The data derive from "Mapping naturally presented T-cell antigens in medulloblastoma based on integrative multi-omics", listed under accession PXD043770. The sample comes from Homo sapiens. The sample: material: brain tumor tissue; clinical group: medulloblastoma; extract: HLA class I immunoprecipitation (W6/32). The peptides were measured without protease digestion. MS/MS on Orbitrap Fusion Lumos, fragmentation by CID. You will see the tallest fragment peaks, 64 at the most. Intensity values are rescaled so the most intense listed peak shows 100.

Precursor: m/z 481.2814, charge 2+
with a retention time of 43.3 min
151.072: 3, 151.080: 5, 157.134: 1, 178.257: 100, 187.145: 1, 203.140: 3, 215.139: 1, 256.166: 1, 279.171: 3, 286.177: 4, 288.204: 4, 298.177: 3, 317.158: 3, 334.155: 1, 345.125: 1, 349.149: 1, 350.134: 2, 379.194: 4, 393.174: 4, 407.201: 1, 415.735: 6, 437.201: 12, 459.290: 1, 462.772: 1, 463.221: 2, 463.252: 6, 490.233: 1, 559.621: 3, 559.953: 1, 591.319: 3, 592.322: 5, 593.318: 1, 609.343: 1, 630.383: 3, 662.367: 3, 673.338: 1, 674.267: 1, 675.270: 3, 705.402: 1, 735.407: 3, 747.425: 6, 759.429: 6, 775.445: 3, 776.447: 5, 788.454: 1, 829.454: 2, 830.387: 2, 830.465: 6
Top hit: TLKSTVEAL - probable
PTMs: none
Intensity explained: 14%
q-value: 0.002
Protein: Pericentrin (PCNT, O95613)
Position in protein: 2842-2850
Species: Homo sapiens
Identified fragments:
a2 187.15
y2 203.14
b2 215.14
b8++ 415.74
b6 630.38
y7 747.43
b7 759.43
b8 830.47